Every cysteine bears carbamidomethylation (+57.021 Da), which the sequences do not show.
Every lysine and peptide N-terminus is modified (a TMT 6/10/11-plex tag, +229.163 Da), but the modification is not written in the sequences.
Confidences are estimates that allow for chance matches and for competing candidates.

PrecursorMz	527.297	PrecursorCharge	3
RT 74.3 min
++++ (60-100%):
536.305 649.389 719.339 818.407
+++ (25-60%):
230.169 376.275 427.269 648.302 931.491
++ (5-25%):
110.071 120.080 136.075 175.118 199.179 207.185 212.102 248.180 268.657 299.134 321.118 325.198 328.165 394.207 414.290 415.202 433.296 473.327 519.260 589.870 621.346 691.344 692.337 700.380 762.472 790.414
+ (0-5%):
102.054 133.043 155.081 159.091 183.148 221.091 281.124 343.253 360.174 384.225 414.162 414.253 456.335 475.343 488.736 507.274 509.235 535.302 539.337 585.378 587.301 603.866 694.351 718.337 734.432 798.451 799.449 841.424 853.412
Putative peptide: SSDEAVILCK
Confidence in the match: 99%
Lower-ranked matches: none close
Mods: only the fixed ones | Chemical formula: C62[13C]8H120N14[15N]2O22S | Calculated monoisotopic mass: 1578.8693 Da | Explained intensity: 70% | Backbone bonds with an ion: 7 of 9 | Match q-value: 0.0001 | Protein's organism: Felis catus | Observed mass: 1578.869 Da
Assignments: 376.275 -> y(1), 536.305 -> y(2), 268.657 -> y(2)^2, 649.389 -> y(3), 325.198 -> y(3)^2, 762.472 -> y(4), 519.260 -> b(3), 648.302 -> b(4), 719.339 -> b(5), 818.407 -> b(6), 931.491 -> b(7), 691.344 -> a(5), 790.414 -> a(6), 102.054 -> E immonium, 133.043 -> C(cam) immonium, 230.169 -> whole tag

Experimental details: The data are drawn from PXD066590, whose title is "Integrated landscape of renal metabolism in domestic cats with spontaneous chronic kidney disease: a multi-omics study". Organism of origin: Felis catus. Sample conditions: material: kidney cortex. Protein digestion was performed with trypsin. The instrument in this experiment was Orbitrap Fusion Lumos.